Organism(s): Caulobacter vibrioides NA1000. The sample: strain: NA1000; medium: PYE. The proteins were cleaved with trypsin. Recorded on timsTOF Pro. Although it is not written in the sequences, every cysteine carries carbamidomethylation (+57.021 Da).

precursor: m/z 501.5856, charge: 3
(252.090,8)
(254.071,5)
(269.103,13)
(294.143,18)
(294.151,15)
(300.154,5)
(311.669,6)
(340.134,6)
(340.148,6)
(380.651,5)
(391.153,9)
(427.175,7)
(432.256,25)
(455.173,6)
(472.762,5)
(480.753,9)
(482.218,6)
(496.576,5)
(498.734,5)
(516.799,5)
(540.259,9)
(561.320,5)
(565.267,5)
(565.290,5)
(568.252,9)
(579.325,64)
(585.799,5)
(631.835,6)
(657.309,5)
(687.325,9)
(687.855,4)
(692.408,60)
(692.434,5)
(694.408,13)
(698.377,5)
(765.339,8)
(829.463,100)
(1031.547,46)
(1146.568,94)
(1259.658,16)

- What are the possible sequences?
  ENIDAMHLFGVTR - 99%

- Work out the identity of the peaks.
  300.154 -> internal IDA; 340.148 -> b_3-NH3+; 432.256 -> y_4+; 455.173 -> b_4-NH3+; 480.753 -> y_8++; 561.320 -> y_5-H2O+; 565.267 -> y_10-NH3++; 579.325 -> y_5+; 692.408 -> y_6+; 829.463 -> y_7+; 1031.547 -> y_9+; 1146.568 -> y_10+; 1259.658 -> y_11+

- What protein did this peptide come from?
  Methyltransferase (CCNA_00227, A0A0H3C429), residues 87 to 99.

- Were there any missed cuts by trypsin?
  None were missed.

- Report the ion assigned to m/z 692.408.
  m/z 692.408 is y_6+: the last 6 residues (LFGVTR), charge 1+.